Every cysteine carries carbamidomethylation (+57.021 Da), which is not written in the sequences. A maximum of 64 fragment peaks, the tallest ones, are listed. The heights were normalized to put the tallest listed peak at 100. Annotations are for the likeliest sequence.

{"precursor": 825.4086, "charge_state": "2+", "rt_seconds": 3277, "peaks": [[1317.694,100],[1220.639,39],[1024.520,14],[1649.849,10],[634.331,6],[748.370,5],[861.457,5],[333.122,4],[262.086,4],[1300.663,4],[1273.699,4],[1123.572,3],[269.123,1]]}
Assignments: 634.33 y5 | 748.37 y6 +N | 861.46 y7 +L | 1024.52 y8 +Y | 1220.64 y10 +PV | 1317.69 y11 +P | 262.09 b2 +M(ox)N | 333.12 b3 +A | 1300.66 y11-NH3 | 269.12 b3-CH4SO
Best match: M(ox)NAPPVYLNPFTNR
How sure: 99%
Lower-ranked matches: -
Molecular formula: C74H112N20O21S | Backbone bonds with an ion: 7 of 13 | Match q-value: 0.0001 | Protein match: Cytochrome c oxidase subunit (COX90, Q8LK22) | Protein positions: 78-91 | Organism: Chlamydomonas reinhardtii | Measured neutral mass: 1648.803 Da | Order taken from the database: M1-N2, P5-V6, P10-R14

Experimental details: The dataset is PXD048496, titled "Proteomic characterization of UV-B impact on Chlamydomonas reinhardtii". Sample species: Chlamydomonas reinhardtii. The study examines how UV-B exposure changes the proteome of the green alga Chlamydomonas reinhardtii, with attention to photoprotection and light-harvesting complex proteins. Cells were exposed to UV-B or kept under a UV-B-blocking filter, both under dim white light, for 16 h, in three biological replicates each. Sample details: material: cells, membrane-enriched pellet; treatment: control (UV-B blocked); time: 16 h; medium: High Salt Medium. Peptides were produced with trypsin as the protease. Source instrument: Q Exactive HF.